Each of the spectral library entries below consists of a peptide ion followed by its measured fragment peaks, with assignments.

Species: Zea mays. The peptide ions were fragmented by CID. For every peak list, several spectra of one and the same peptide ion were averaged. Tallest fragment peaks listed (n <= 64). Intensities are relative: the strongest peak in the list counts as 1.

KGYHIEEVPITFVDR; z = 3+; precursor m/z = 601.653
m/z=312.187; i=0.054; ann=internal PIT
m/z=364.684; i=0.124; ann=b6²⁺
m/z=389.208; i=0.069; ann=y3
m/z=424.228; i=0.258; ann=y7²⁺
m/z=429.202; i=0.227; ann=b7²⁺
m/z=464.740; i=0.123
m/z=478.736; i=0.223; ann=b8²⁺
m/z=486.240; i=0.220; ann=b4
m/z=527.266; i=0.159; ann=b9²⁺
m/z=536.276; i=0.469; ann=y4
m/z=583.803; i=0.115; ann=b10²⁺
m/z=593.294; i=0.210
m/z=637.321; i=1.000; ann=y5
m/z=639.342; i=0.112
m/z=687.282; i=0.062
m/z=687.362; i=0.076
m/z=689.339; i=0.147
m/z=728.374; i=0.046; ann=b6
m/z=729.312; i=0.059
m/z=732.393; i=0.091; ann=y6-H2O
m/z=738.860; i=0.175
m/z=750.405; i=0.213; ann=y6
m/z=770.849; i=0.363
m/z=788.403; i=0.072
m/z=812.394; i=0.127
m/z=813.308; i=0.037
m/z=829.411; i=0.140; ann=y14-NH3²⁺
m/z=844.388; i=0.251
m/z=847.453; i=0.926; ann=y7
m/z=857.399; i=0.399; ann=b7
m/z=908.449; i=0.348
m/z=909.451; i=0.389
m/z=928.471; i=0.118; ann=a8
m/z=929.491; i=0.032; ann=y8-NH3
m/z=956.468; i=0.697; ann=b8
m/z=959.487; i=0.050
Confidence: confident, 99%

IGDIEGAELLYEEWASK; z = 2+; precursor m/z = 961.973
m/z=286.133; i=0.421; ann=b3
m/z=305.176; i=0.168; ann=y3
m/z=371.221; i=0.617; ann=a4
m/z=399.217; i=0.317; ann=b4
m/z=416.180; i=0.140
m/z=483.238; i=0.186
m/z=491.253; i=0.264; ann=y4
m/z=500.263; i=0.180; ann=a5
m/z=510.250; i=0.107; ann=b5-H2O
m/z=528.258; i=0.678; ann=b5
m/z=543.231; i=0.200
m/z=585.278; i=0.230; ann=b6
m/z=620.294; i=0.334; ann=y5
m/z=628.321; i=0.143; ann=a7
m/z=656.315; i=0.565; ann=b7
m/z=672.271; i=0.138
m/z=684.342; i=0.176
m/z=749.334; i=0.609; ann=y6
m/z=758.360; i=0.088
m/z=767.343; i=0.142; ann=b8-H2O
m/z=785.356; i=0.698; ann=b8
m/z=819.392; i=0.116; ann=y14²⁺
m/z=898.439; i=0.687; ann=b9
m/z=906.417; i=0.092
m/z=912.397; i=1.000; ann=y7
m/z=952.955; i=0.179; ann=prec-H2O²⁺
m/z=953.461; i=0.300; ann=prec-H2O²⁺ 13C
m/z=1011.520; i=0.477; ann=b10
m/z=1025.483; i=0.702; ann=y8
m/z=1138.562; i=0.440; ann=y9
m/z=1174.592; i=0.117; ann=b11
m/z=1267.605; i=0.269; ann=y10
m/z=1338.645; i=0.160; ann=y11
m/z=1395.667; i=0.336; ann=y12
m/z=1524.704; i=0.155; ann=y13
m/z=1525.714; i=0.191; ann=y13 13C
Confidence: confident, 99%